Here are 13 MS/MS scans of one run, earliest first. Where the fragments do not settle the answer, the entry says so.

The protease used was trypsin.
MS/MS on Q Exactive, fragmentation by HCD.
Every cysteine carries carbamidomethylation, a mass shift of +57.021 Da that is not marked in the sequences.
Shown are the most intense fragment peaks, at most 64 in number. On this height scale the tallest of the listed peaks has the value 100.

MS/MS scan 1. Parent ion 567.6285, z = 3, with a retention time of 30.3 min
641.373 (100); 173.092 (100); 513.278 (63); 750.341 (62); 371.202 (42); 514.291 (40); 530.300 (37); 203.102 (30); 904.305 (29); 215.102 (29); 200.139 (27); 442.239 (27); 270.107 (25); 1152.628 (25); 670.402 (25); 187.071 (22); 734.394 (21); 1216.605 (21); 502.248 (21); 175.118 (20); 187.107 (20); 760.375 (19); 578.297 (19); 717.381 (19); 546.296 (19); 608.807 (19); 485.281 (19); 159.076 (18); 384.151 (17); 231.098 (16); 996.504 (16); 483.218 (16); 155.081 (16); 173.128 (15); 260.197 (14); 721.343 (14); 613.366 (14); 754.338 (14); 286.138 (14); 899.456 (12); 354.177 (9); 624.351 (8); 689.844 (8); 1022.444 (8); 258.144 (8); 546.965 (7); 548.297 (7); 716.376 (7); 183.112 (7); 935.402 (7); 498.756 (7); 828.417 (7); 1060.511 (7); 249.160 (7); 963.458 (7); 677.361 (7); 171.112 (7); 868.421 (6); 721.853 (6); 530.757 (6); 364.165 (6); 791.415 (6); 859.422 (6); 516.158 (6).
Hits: {"RVDAAKPGDNVGM[+15.9949]NIK": "high"}
Modifications: oxidation on M13
Chemical formula: C70H121N23O24S
Monoisotopic mass: 1699.8676 Da
Explained intensity: 37%
Neutral mass: 1699.864 Da
Peak annotations: 260.197 -> y2, 578.297 -> y5, 677.361 -> y6, 791.415 -> y7, 963.458 -> y9, 1060.511 -> y10, 530.757 -> y10^2+, 371.202 -> b3, 442.239 -> b4, 513.278 -> b5, 641.373 -> b6, 721.343 -> b14^2+, 613.366 -> y6-64, 899.456 -> y9-64, 498.756 -> y10-64^2+, 354.177 -> b3-17, 624.351 -> b6-17, 485.281 -> a5, 546.296 -> precursor-64^3+, 270.107 -> int. PGD, 286.138 -> int. VDA, 384.151 -> int. PGDN, 483.218 -> int. PGDNV

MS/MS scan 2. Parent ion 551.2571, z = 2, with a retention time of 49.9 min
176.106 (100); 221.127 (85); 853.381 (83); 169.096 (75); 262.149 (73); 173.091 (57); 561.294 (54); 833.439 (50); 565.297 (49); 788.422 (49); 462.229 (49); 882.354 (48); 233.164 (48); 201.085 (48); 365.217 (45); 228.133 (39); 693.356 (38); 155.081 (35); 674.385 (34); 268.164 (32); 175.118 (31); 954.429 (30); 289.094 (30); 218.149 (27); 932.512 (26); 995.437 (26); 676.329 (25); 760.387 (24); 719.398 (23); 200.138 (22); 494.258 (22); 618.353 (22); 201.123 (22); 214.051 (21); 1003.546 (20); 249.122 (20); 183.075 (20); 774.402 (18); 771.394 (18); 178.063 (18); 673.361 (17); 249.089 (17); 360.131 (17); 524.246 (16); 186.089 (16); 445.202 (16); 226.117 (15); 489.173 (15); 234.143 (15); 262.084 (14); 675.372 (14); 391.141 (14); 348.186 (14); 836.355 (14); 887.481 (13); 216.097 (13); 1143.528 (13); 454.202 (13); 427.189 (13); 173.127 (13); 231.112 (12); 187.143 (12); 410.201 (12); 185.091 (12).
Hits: {"FTCQAEFAK": "high"}
Modifications: only the fixed ones
Chemical formula: C49H72N12O15S
Monoisotopic mass: 1100.4961 Da
Explained intensity: 29%
Neutral mass: 1100.500 Da
Peak annotations: 218.149 -> y2, 365.217 -> y3, 494.258 -> y4, 565.297 -> y5, 693.356 -> y6, 853.381 -> y7, 954.429 -> y8, 249.122 -> b2, 200.138 -> y2-18, 201.123 -> y2-17, 348.186 -> y3-17, 676.329 -> y6-17, 836.355 -> y7-17, 231.112 -> b2-18, 391.141 -> b3-18, 221.127 -> a2, 360.131 -> int. CQA, 489.173 -> int. CQAE

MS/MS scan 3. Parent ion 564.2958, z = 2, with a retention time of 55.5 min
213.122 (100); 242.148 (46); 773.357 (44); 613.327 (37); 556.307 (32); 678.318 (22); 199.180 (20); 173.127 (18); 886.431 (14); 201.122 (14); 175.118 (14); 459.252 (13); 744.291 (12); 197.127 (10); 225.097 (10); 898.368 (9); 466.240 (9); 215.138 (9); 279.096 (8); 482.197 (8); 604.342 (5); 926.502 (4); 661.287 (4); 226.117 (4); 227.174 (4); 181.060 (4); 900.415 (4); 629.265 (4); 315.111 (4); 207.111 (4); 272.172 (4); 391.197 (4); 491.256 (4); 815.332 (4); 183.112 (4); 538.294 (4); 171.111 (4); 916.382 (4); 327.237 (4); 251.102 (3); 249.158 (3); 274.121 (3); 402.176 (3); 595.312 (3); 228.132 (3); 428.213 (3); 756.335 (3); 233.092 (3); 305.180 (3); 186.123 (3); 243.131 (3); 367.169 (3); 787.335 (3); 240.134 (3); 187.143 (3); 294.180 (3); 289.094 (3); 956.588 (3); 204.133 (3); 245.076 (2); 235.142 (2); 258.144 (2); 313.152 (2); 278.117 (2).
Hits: {"GALLCGPPGTGK": "high"}
Modifications: only the fixed ones
Chemical formula: C48H82N14O15S
Monoisotopic mass: 1126.5805 Da
Explained intensity: 33%
Neutral mass: 1126.577 Da
Peak annotations: 204.133 -> y2, 305.180 -> y3, 459.252 -> y5, 556.307 -> y6, 613.327 -> y7, 773.357 -> y8, 242.148 -> b3, 186.123 -> y2-18, 538.294 -> y6-18, 595.312 -> y7-18, 756.335 -> y8-17, 491.256 -> y10-18^2+, 315.111 -> int. CGP

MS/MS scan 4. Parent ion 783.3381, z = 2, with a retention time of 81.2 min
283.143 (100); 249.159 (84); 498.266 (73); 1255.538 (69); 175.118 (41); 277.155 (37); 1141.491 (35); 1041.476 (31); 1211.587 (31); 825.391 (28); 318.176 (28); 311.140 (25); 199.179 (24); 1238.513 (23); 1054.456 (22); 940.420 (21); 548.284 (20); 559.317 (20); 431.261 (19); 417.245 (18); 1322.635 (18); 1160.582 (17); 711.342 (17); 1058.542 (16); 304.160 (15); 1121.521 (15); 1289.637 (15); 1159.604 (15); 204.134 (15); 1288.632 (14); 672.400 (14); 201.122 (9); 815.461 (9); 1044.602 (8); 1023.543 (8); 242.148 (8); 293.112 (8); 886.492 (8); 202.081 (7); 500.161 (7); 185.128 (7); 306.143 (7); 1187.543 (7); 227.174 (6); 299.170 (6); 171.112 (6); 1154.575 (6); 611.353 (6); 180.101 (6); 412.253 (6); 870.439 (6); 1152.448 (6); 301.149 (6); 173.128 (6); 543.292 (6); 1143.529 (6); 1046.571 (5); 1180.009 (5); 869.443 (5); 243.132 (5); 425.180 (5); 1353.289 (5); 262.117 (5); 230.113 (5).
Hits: unassigned
Neutral mass: 1564.662 Da

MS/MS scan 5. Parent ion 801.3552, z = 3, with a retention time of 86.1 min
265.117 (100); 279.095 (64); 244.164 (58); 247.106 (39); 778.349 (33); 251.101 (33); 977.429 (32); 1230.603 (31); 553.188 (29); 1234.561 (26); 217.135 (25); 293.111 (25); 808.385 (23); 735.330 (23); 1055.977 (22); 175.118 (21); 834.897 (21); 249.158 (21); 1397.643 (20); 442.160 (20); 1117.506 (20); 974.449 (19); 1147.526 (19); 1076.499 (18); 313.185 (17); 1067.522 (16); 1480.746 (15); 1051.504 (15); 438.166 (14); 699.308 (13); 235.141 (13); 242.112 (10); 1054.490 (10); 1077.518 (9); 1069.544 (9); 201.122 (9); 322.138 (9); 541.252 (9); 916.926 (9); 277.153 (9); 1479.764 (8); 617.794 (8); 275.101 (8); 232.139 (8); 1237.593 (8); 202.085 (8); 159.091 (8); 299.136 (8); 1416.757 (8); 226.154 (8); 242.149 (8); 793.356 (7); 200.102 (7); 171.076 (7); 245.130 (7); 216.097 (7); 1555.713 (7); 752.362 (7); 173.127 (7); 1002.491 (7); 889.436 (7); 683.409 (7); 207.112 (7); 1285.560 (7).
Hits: {"EYYDYLSAYSAVNQGHCHPK": "high"}
Modifications: only the fixed ones
Chemical formula: C107H148N28O34S
Monoisotopic mass: 2401.0433 Da
Explained intensity: 58%
Neutral mass: 2401.044 Da
Peak annotations: 244.164 -> y2, 541.252 -> y4, 735.330 -> y6, 977.429 -> y8, 1076.499 -> y9, 1147.526 -> y10, 1234.561 -> y11, 617.794 -> y11^2+, 1397.643 -> y12, 699.308 -> y12^2+, 1555.713 -> y14, 778.349 -> y14^2+, 834.897 -> y15^2+, 293.111 -> b2, 226.154 -> y2-18, 275.101 -> b2-18, 438.166 -> b3-18, 553.188 -> b4-18, 265.117 -> a2, 173.127 -> int. LS-28, 201.122 -> int. LS, 249.158 -> int. YL-28, 251.101 -> int. YS, 277.153 -> int. YL, 279.095 -> int. YD, 322.138 -> int. SAY, 442.160 -> int. YYD

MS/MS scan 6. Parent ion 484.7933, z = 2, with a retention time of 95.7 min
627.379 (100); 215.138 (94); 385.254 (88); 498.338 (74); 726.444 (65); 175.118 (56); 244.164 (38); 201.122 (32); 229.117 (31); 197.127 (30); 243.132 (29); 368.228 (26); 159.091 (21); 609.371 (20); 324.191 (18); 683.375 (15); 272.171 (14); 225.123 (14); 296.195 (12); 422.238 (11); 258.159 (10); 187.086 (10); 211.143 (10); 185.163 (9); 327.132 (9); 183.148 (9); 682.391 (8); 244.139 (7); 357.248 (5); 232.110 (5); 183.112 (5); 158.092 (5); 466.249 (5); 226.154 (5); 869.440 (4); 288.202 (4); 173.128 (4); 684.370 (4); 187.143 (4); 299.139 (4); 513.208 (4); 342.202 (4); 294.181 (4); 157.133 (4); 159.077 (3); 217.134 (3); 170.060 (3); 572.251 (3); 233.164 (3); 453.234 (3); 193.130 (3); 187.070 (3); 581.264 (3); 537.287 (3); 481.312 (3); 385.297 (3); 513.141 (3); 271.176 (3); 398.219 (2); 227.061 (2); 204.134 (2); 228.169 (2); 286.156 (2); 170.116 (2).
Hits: {"ELVELPLR": "fairly high"}
Modifications: none
Chemical formula: C44H77N11O13
Monoisotopic mass: 967.5702 Da
Explained intensity: 70%
Neutral mass: 967.572 Da
Peak annotations: 175.118 -> y1, 288.202 -> y2, 385.254 -> y3, 498.338 -> y4, 627.379 -> y5, 726.444 -> y6, 243.132 -> b2, 342.202 -> b3, 158.092 -> y1-17, 271.176 -> y2-17, 368.228 -> y3-17, 481.312 -> y4-17, 609.371 -> y5-18, 225.123 -> b2-18, 324.191 -> b3-18, 453.234 -> b4-18, 215.138 -> a2, 183.148 -> int. LP-28, 201.122 -> int. VE-28, 211.143 -> int. LP, 229.117 -> int. VE

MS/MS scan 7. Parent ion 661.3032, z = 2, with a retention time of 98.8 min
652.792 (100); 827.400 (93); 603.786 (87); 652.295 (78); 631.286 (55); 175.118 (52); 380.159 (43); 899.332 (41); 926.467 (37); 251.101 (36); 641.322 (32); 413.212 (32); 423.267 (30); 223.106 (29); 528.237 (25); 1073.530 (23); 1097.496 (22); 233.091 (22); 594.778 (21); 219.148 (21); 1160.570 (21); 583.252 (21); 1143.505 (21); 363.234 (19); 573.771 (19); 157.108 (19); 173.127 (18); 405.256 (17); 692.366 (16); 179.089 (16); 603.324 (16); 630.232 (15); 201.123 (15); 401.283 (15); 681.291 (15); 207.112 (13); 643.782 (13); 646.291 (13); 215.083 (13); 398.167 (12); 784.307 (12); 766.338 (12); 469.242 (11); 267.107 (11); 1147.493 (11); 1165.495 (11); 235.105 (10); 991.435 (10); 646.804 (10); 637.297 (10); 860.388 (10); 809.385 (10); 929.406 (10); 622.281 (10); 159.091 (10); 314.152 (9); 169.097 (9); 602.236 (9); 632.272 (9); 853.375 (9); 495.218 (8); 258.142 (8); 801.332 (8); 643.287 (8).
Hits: no peptide assigned
Neutral mass: 1320.592 Da

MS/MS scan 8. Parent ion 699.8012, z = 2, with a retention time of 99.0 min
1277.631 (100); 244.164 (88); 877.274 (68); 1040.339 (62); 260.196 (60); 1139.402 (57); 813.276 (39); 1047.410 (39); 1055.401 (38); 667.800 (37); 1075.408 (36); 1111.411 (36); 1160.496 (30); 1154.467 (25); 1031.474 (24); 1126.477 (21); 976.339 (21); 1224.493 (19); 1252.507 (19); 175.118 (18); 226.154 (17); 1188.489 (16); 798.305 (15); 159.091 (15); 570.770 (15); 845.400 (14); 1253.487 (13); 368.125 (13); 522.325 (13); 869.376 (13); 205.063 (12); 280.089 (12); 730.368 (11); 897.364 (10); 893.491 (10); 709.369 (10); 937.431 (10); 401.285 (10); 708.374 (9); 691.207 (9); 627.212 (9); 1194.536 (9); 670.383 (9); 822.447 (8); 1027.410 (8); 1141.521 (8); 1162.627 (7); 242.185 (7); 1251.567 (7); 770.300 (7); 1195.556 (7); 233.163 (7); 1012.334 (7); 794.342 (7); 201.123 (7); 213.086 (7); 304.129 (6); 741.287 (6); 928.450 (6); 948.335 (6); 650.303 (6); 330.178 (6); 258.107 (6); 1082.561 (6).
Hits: no confident match
Neutral mass: 1397.588 Da

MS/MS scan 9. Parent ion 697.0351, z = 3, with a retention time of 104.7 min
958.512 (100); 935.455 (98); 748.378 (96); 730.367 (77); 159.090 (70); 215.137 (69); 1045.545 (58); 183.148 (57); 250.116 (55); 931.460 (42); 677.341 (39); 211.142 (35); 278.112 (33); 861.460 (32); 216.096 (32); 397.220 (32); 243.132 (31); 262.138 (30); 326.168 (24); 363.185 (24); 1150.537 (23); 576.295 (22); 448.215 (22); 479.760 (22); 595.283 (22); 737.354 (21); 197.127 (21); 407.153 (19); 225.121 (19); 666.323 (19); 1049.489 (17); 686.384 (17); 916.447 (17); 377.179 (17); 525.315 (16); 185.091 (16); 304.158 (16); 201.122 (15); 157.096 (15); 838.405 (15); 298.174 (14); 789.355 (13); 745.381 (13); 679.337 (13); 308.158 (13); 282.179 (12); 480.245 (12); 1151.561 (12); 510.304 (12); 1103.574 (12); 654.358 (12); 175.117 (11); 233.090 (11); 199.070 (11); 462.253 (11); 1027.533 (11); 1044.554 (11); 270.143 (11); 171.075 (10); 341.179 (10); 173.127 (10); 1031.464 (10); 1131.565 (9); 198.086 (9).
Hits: none found
Neutral mass: 2088.083 Da

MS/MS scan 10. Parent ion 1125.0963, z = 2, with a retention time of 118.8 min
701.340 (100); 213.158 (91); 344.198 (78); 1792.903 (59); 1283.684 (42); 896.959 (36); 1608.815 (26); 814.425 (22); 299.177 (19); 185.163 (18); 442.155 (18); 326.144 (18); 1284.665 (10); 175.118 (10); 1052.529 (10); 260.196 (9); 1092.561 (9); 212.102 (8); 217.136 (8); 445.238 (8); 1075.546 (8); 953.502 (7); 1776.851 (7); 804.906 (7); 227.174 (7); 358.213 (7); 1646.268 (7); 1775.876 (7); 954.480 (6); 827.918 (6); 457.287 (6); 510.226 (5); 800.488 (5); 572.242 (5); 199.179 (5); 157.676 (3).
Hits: none found
Neutral mass: 2248.178 Da

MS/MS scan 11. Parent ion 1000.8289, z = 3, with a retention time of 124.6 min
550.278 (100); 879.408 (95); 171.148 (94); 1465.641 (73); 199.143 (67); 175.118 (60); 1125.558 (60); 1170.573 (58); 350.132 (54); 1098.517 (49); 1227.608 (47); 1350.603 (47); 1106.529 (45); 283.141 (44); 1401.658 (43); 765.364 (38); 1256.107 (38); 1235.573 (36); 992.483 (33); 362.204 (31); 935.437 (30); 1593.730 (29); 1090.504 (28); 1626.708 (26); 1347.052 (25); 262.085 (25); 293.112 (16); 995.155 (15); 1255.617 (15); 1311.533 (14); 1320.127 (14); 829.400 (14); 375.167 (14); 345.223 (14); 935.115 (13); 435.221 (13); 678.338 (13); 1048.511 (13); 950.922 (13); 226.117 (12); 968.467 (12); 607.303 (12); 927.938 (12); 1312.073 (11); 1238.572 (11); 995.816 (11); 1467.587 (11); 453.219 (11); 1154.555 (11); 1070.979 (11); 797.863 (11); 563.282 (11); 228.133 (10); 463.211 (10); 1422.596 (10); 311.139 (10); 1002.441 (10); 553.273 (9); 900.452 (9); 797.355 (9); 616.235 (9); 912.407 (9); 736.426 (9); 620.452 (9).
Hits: {"VVYEGLKGGLDFLKDDENINSQPFM[+15.9949]R": "fairly high"}
Modifications: oxidation on M25
Chemical formula: C133H206N34O43S
Monoisotopic mass: 2999.4699 Da
Explained intensity: 31%
Neutral mass: 2999.465 Da
Peak annotations: 175.118 -> y1, 935.437 -> y15^2+, 1106.529 -> y19^2+, 1170.573 -> y20^2+, 1255.617 -> y22^2+, 1320.127 -> y23^2+, 1401.658 -> y24^2+, 199.143 -> b2, 362.204 -> b3, 171.148 -> a2, 995.155 -> precursor-17^3+, 228.133 -> int. GGL, 350.132 -> int. YEG

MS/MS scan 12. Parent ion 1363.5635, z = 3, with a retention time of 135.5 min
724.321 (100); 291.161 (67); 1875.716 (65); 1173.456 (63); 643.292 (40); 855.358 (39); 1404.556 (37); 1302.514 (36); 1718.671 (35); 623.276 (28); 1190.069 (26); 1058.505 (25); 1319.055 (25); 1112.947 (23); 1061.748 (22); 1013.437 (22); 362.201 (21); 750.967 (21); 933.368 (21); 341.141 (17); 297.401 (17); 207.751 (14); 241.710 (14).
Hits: no confident match
Neutral mass: 4087.669 Da

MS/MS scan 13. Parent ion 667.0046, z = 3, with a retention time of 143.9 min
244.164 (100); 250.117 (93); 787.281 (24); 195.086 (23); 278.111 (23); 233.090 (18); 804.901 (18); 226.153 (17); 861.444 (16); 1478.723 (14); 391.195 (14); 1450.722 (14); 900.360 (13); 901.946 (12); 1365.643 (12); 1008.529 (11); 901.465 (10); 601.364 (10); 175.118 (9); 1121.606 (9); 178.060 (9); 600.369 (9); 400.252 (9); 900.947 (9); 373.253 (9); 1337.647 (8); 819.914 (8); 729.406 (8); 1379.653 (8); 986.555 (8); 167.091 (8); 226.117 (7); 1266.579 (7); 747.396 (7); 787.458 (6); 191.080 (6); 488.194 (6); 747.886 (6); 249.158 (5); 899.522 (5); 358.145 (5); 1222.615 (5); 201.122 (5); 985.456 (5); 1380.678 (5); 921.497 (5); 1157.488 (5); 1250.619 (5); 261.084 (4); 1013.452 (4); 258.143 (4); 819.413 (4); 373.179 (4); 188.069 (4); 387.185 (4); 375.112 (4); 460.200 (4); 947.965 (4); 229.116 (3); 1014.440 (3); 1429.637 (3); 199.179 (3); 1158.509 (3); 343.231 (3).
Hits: no peptide assigned
Neutral mass: 1997.992 Da